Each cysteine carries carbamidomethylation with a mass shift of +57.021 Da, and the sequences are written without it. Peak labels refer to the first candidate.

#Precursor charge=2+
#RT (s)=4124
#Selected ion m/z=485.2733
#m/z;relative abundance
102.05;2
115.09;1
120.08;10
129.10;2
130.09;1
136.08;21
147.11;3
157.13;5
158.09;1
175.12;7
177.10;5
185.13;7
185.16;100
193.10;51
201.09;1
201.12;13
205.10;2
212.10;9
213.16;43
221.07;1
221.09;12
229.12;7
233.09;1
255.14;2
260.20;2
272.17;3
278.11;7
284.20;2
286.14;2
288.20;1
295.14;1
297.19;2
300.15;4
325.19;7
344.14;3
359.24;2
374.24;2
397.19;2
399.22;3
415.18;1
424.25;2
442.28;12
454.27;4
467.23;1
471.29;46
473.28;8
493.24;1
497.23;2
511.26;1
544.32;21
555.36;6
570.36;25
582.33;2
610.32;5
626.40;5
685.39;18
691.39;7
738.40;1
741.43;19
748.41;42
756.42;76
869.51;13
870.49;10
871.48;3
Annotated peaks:
ion	m/z
y1 +R	175.12
y2 +P	272.17
y4 +GL	442.28
y5 +L	555.36
y6 +A	626.40
y7 +D	741.43
b2 +VE	229.12
b3 +D	344.14
b4 +A	415.18
y1-NH3	158.09
y2-NH3	255.14
a2	201.12
Imm-E	102.05
Ranking:
1. VEDALGLPR (confidence 0.90)
Modifications: none | Theoretical neutral mass: 968.5291 Da | Explained intensity: 12% | Cleavages seen: 6 of 8 | Precursor neutral mass: 968.532 Da | Stretches of unproven order: V1-E2, G6-L7
Probably mixed in: VLADVPNIK/2 at m/z 484.79, with y1 147.11, b2 213.16, y2 260.20, b3 284.20, y3 374.24, b4 399.22, y4 471.29, y5 570.36, y6 685.39, y7 756.42, y8 869.51

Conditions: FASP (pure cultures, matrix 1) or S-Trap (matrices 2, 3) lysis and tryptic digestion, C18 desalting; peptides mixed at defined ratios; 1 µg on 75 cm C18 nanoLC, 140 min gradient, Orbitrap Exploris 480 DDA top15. Enzymatic digestion was performed using trypsin. Acquisition details: instrument Orbitrap Exploris 480, fragmentation HCD.